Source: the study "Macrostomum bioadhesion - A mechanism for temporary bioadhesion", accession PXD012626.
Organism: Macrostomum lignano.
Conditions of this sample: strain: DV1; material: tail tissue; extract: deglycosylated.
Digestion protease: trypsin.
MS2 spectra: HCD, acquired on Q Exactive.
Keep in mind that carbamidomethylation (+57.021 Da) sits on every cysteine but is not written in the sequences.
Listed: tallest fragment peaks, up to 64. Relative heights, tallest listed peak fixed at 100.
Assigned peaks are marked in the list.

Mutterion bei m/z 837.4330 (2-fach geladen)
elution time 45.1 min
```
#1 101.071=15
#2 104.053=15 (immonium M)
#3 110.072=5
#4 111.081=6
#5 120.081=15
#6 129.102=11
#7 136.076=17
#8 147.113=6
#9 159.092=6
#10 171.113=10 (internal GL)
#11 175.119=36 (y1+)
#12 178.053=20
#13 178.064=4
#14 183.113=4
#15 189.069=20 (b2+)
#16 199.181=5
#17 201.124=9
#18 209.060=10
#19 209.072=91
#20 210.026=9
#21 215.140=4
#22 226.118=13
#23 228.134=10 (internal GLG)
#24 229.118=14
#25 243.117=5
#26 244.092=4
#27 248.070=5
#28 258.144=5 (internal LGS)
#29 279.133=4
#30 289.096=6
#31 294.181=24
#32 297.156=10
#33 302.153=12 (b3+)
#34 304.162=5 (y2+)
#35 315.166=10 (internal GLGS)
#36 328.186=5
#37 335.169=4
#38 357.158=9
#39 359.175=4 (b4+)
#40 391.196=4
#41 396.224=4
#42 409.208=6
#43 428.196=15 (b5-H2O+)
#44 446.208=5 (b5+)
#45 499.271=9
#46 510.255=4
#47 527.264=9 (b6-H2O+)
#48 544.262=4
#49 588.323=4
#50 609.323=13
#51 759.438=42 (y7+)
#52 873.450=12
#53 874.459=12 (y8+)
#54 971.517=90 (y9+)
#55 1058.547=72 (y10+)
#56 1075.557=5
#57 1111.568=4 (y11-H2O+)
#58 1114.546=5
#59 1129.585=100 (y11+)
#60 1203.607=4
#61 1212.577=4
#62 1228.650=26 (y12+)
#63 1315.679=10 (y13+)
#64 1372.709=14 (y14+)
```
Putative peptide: MGLGSVASPDTGALLER
Estimated probability: 99%
Modified residues: none
Monoisotopic mass: 1672.8454 Da
Intensity explained: 56%
Bonds covered: 11 of 16
Measured neutral mass: 1672.851 Da